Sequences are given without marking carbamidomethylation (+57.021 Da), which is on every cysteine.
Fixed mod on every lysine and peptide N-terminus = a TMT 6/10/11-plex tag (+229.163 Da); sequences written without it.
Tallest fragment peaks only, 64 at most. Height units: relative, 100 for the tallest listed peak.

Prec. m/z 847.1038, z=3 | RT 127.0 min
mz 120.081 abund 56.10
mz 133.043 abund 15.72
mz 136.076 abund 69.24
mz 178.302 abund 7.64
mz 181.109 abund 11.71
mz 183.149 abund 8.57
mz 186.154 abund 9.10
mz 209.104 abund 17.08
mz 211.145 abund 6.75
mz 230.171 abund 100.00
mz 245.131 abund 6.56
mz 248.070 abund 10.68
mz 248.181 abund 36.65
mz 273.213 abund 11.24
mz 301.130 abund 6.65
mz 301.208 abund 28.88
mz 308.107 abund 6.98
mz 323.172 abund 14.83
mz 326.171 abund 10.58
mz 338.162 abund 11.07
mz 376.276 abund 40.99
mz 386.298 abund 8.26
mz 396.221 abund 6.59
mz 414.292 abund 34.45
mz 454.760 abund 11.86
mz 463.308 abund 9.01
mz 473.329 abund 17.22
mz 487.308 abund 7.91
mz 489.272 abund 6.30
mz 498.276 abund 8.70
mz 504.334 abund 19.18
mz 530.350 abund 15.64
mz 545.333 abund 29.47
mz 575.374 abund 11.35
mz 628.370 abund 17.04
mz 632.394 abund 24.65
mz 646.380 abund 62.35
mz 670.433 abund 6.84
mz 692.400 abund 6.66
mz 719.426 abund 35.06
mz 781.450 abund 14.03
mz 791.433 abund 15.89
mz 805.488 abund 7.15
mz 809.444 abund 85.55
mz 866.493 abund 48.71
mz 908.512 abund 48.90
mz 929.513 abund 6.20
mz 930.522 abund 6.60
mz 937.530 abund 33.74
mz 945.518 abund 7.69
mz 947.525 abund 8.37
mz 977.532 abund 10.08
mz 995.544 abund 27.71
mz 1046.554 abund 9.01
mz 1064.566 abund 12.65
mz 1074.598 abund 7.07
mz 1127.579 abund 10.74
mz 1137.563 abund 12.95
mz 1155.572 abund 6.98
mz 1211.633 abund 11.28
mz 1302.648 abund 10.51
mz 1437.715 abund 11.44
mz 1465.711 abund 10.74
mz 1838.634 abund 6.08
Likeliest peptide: AIMTYVSCFYHAFSGAQK
Estimated confidence: secure, 99%
Mods: only the fixed ones | Calculated mass: 2538.2805 Da | Precursor mass error: +3.6 ppm | Explained intensity: 79% | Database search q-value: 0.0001 | Protein match: Actinin alpha 4 (Actn4, E9Q2W9) | Residues: 257-274 | Neutral mass: 2538.290 Da | Stretches of unproven order: none
Annotation:
mz 120.081 abund 56.10 "immonium F"
mz 133.043 abund 15.72 "immonium C(cam)"
mz 136.076 abund 69.24 "immonium Y"
mz 178.302 abund 7.64 "?"
mz 181.109 abund 11.71 "internal HA-CO"
mz 183.149 abund 8.57 "?"
mz 186.154 abund 9.10 "?"
mz 209.104 abund 17.08 "internal HA"
mz 211.145 abund 6.75 "?"
mz 230.171 abund 100.00 "cleaved tag"
mz 245.131 abund 6.56 "internal IM"
mz 248.070 abund 10.68 "internal SC"
mz 248.181 abund 36.65 "?"
mz 273.213 abund 11.24 "a1"
mz 301.130 abund 6.65 "internal YH"
mz 301.208 abund 28.88 "b1"
mz 308.107 abund 6.98 "internal CF"
mz 323.172 abund 14.83 "?"
mz 326.171 abund 10.58 "?"
mz 338.162 abund 11.07 "?"
mz 376.276 abund 40.99 "y1"
mz 386.298 abund 8.26 "a2"
mz 396.221 abund 6.59 "?"
mz 414.292 abund 34.45 "b2"
mz 454.760 abund 11.86 "?"
mz 463.308 abund 9.01 "?"
mz 473.329 abund 17.22 "?"
mz 487.308 abund 7.91 "y2-NH3"
mz 489.272 abund 6.30 "?"
mz 498.276 abund 8.70 "?"
mz 504.334 abund 19.18 "y2"
mz 530.350 abund 15.64 "?"
mz 545.333 abund 29.47 "b3"
mz 575.374 abund 11.35 "y3"
mz 628.370 abund 17.04 "b4-H2O"
mz 632.394 abund 24.65 "y4"
mz 646.380 abund 62.35 "b4"
mz 670.433 abund 6.84 "?"
mz 692.400 abund 6.66 "?"
mz 719.426 abund 35.06 "y5"
mz 781.450 abund 14.03 "a5"
mz 791.433 abund 15.89 "b5-H2O"
mz 805.488 abund 7.15 "?"
mz 809.444 abund 85.55 "b5"
mz 866.493 abund 48.71 "y6"
mz 908.512 abund 48.90 "b6"
mz 929.513 abund 6.20 "?"
mz 930.522 abund 6.60 "?"
mz 937.530 abund 33.74 "y7"
mz 945.518 abund 7.69 "?"
mz 947.525 abund 8.37 "?"
mz 977.532 abund 10.08 "b7-H2O"
mz 995.544 abund 27.71 "b7"
mz 1046.554 abund 9.01 "?"
mz 1064.566 abund 12.65 "?"
mz 1074.598 abund 7.07 "y8"
mz 1127.579 abund 10.74 "a8"
mz 1137.563 abund 12.95 "b8-H2O"
mz 1155.572 abund 6.98 "b8"
mz 1211.633 abund 11.28 "?"
mz 1302.648 abund 10.51 "b9"
mz 1437.715 abund 11.44 "a10"
mz 1465.711 abund 10.74 "b10"
mz 1838.634 abund 6.08 "?"

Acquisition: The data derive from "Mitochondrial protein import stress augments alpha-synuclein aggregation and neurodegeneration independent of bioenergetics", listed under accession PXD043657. The origin of the sample is Mus musculus. Conditions of this sample: material: spinal cord, Triton X-100 insoluble fraction; extract: 0.5% Triton X-100 insoluble fraction. Enzymatic digestion was performed using trypsin. Acquired on Orbitrap Fusion Lumos.